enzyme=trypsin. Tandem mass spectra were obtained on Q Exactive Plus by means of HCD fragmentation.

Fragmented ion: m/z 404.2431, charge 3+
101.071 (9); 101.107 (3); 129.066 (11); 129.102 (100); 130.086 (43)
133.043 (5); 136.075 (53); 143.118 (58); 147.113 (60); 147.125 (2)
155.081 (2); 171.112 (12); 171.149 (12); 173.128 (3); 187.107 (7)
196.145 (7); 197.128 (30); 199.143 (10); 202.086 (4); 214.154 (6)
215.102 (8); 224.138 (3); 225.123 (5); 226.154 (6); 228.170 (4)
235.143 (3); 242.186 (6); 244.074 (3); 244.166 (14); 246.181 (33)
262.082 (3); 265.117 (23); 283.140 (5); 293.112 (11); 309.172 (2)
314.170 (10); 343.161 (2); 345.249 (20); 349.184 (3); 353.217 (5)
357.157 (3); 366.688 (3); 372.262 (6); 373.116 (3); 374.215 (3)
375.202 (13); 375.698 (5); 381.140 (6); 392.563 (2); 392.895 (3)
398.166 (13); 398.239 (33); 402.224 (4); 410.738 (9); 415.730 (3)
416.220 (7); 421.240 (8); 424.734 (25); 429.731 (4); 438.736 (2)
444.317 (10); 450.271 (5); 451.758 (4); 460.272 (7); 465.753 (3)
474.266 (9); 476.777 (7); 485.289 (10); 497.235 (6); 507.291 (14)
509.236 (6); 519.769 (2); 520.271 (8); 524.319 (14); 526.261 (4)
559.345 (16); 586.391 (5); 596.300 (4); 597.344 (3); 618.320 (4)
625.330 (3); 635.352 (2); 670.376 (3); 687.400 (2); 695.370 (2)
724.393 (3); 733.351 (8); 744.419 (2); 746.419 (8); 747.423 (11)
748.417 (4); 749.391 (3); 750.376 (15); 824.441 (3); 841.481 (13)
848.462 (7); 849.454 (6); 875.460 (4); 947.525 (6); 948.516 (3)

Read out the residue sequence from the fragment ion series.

With a charge of 3+, the precursor at m/z 404.2431 amounts to 1209.707 Da as a neutral molecule.

y ladder (C-terminus first), start = water + proton (19.018):
y1 147.113: +128.095 = K
y2 246.181: +99.068 = V
y3 345.249: +99.068 = V
y4 444.317: +99.068 = V
y5 559.345: +115.028 = D
y6 687.400: +128.055 = Q
y7 744.419: +57.019 = G
y8 841.481: +97.062 = P
How far from the last y ion to MH+? 369.23 = a gap, left open

Putting the steps together: [369.23 Da]PGQDVVVK. This is not a full sequence.

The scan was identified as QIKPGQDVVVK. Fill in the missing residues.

Gap 369.23 -> QIK (369.238)
Calculated mass 1209.708 Da; observed 1209.707 Da.

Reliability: high, 99%
What each peak is: y(1) 147.113 | y(2) 246.181 | y(3) 345.249 | y(3) 2+ 173.128 | y(4) 444.317 | y(5) 559.345 | y(6) 687.400 | y(7) 744.419 | y(8) 841.481 | y(8) 2+ 421.240 | y(9) 2+ 485.289 | b(5) 524.319 | y(1)-H2O 129.102 | y(1)-NH3 130.086 | y(2)-H2O 228.170 | y(6)-NH3 670.376 | y(8)-NH3 824.441 | y(9)-NH3 2+ 476.777 | b(2)-H2O 224.138 | b(2)-NH3 225.123 | b(3)-NH3 353.217 | b(4)-NH3 450.271 | b(5)-NH3 507.291 | b(6)-NH3 635.352 | b(7)-H2O 749.391 | b(7)-NH3 750.376 | b(7)-H2O 2+ 375.202 | b(8)-H2O 848.462 | b(8)-NH3 849.454 | b(8)-H2O 2+ 424.734 | b(9)-H2O 947.525 | b(9)-NH3 948.516 | b(9)-H2O 2+ 474.266 | a(1) 101.071 | a(2) 214.154 | precursor-H2O 3+ 398.239 | int. PG 155.081 | int. VV-CO 171.149 | int. DV-CO 187.107 | int. VV 199.143 | int. DV 215.102 | int. KP 226.154 | int. IK 242.186 | int. PGQ 283.140 | int. DVV 314.170 | int. QDV 343.161 | int. PGQD 398.166 | int. PGQDV 497.235 | int. PGQDVV 596.300 | imm. K 101.107